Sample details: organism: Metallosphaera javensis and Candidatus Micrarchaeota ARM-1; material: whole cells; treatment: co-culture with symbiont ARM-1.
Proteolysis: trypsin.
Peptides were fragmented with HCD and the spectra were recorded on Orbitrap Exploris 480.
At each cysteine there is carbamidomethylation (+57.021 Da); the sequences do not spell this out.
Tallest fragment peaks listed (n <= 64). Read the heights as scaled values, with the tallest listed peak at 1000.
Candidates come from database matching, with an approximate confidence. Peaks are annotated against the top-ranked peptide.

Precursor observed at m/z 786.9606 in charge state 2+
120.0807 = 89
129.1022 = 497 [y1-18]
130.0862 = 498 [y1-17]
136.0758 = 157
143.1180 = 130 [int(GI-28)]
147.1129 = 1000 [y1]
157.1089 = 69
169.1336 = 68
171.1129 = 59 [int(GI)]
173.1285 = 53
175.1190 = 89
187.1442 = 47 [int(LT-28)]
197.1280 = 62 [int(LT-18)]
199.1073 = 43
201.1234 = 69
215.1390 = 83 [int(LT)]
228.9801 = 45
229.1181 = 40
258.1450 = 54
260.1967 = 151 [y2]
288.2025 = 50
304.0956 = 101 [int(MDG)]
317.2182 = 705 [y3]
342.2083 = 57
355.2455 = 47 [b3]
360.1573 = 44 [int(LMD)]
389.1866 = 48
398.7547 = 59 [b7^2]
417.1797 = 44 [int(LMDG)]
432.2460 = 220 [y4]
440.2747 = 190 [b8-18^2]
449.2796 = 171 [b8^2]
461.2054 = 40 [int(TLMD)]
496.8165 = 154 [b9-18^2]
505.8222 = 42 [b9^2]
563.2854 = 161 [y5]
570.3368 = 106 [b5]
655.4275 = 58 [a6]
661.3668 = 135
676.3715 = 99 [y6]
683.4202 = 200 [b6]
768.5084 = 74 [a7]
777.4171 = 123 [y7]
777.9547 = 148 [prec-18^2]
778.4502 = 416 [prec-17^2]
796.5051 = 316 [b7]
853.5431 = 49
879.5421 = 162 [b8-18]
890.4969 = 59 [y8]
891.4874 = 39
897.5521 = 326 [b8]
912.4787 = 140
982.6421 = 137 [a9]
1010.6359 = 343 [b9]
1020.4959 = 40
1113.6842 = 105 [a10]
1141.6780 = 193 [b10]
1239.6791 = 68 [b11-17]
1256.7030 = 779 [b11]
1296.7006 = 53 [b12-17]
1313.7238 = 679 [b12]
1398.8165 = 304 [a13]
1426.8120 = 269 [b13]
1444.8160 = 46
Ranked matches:
- RVVSQLLTLMDGIK (almost certain)
Mass error: -0.2 ppm
Bonds covered: 10 of 13
Observed mass: 1571.907 Da
Residues the ladder does not order: R1-V3, S4-Q5